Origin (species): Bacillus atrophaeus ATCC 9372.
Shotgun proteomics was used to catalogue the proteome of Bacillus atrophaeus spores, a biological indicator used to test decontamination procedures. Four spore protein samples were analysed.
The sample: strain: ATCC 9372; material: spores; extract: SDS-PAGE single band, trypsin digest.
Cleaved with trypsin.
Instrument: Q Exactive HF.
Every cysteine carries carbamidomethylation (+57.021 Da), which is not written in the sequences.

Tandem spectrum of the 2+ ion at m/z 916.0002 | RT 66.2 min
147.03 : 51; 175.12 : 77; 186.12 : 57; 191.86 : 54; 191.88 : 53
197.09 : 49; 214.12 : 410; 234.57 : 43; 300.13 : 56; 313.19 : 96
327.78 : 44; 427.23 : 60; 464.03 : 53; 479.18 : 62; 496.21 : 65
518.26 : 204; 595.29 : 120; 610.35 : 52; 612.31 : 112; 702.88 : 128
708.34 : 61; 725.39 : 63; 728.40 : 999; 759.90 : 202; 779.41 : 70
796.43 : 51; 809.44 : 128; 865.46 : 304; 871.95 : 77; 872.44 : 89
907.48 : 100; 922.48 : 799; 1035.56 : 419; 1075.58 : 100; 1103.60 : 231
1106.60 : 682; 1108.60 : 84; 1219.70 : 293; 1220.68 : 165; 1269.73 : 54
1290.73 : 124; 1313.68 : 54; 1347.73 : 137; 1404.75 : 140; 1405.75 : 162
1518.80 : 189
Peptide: VNVNGGAIALGHPIGASGAR (99%)
Modifications: none
Calculated mass: 1829.9860 Da
Mass error: -0.1 ppm
Matched intensity: 85%
Bond coverage: 13 of 19
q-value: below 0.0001
Peak annotations:
147.03 : 51 ?; 175.12 : 77 y1; 186.12 : 57 a2; 191.86 : 54 ?; 191.88 : 53 ?
197.09 : 49 b2-NH3; 214.12 : 410 b2; 234.57 : 43 ?; 300.13 : 56 NGGA internal; 313.19 : 96 b3
327.78 : 44 ?; 427.23 : 60 b4; 464.03 : 53 ?; 479.18 : 62 ?; 496.21 : 65 ?
518.26 : 204 y6; 595.29 : 120 b7-NH3; 610.35 : 52 y13²⁺; 612.31 : 112 b7; 702.88 : 128 y16²⁺
708.34 : 61 ?; 725.39 : 63 b8; 728.40 : 999 y8; 759.90 : 202 y17²⁺; 779.41 : 70 b9-NH3
796.43 : 51 b9; 809.44 : 128 y18²⁺; 865.46 : 304 y9; 871.95 : 77 ?; 872.44 : 89 ?
907.48 : 100 p-NH3²⁺; 922.48 : 799 y10; 1035.56 : 419 y11; 1075.58 : 100 ?; 1103.60 : 231 b12
1106.60 : 682 y12; 1108.60 : 84 ?; 1219.70 : 293 y13; 1220.68 : 165 ?; 1269.73 : 54 ?
1290.73 : 124 y14; 1313.68 : 54 ?; 1347.73 : 137 y15; 1404.75 : 140 y16; 1405.75 : 162 y16 iso1
1518.80 : 189 y17